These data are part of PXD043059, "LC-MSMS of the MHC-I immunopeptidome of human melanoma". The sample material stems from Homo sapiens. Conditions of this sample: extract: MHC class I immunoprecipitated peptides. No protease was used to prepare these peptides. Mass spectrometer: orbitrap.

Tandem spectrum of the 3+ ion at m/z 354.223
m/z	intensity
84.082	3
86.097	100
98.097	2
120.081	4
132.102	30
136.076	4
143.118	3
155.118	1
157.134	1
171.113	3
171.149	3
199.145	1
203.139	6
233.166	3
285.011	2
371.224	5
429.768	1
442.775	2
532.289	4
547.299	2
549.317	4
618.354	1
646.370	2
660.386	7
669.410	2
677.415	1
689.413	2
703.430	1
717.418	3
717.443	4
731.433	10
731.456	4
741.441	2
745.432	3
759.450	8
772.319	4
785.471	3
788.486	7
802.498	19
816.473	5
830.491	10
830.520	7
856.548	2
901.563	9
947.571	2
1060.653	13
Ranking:
1) LFRDKVVAL	0.99
Modifications: none
Formula: C50H85N13O12
Calculated monoisotopic mass: 1059.6441 Da
Bonds covered: 6 of 8
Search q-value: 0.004
Species: Homo sapiens
Order not fixed by the main ion series: F2-D4
Fragment assignments:
* 132.102 = y1 +L
* 203.139 = y2 +A
* 947.571 = y8
* 532.289 = b4
* 660.386 = b5 +K
* 759.450 = b6 +V
* 429.768 = b7++ +V
* 741.441 = b6-H2O
* 371.224 = b6-H2O++
* 233.166 = a2
* 731.456 = a6
* 1060.653 = precursor
* 143.118 = internal VA-CO
* 171.113 = internal VA
* 171.149 = internal VV-CO
* 199.145 = internal VV
* 547.299 = internal FRDK
* 84.082 = imm K-NH3
* 86.097 = imm L/I
* 120.081 = imm F